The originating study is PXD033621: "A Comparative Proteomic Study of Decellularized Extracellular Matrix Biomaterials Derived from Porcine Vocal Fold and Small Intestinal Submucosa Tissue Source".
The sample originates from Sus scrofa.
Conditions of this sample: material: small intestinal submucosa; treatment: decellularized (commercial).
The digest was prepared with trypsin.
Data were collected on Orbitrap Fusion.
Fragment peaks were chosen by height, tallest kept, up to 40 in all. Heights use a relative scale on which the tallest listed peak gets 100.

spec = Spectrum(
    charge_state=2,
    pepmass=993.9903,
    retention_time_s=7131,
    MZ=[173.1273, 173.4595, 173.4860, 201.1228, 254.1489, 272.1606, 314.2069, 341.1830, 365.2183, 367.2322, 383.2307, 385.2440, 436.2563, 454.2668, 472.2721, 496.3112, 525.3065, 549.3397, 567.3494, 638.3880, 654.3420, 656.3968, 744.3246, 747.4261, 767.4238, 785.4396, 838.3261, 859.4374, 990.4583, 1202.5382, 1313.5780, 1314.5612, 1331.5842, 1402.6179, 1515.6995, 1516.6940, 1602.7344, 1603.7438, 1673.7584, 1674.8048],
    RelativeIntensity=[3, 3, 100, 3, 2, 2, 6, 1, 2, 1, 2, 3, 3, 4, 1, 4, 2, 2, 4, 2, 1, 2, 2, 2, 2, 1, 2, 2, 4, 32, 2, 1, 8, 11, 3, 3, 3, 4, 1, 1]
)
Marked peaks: 173.1273 [a_2] | 201.1228 [b_2] | 254.1489 [internal LAS-H2O] | 272.1606 [internal LAS] | 314.2069 [b_3] | 365.2183 [y_3] | 367.2322 [b_4-H2O] | 385.2440 [b_4] | 454.2668 [b_5-H2O] | 472.2721 [b_5] | 567.3494 [b_6-H2O] | 638.3880 [b_7-H2O] | 656.3968 [b_7] | 744.3246 [y_6] | 767.4238 [b_8-H2O] | 785.4396 [b_8] | 990.4583 [y_8] | 1202.5382 [y_10] | 1313.5780 [y_11-H2O] | 1314.5612 [y_11-NH3] | 1331.5842 [y_11] | 1402.6179 [y_12] | 1515.6995 [y_13] | 1516.6940 [y_13 iso1] | 1602.7344 [y_14] | 1603.7438 [y_14 iso1] | 1673.7584 [y_15]
Candidates, best first: {"SLLASLAEPDFVM(diox)TDFAK": "85%"}
Mods: dioxidation on M13; Precursor error: +0.2 ppm; Intensity explained: 47%; Cleavages seen: 10 of 17; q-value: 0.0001; Observed mass: 1985.966 Da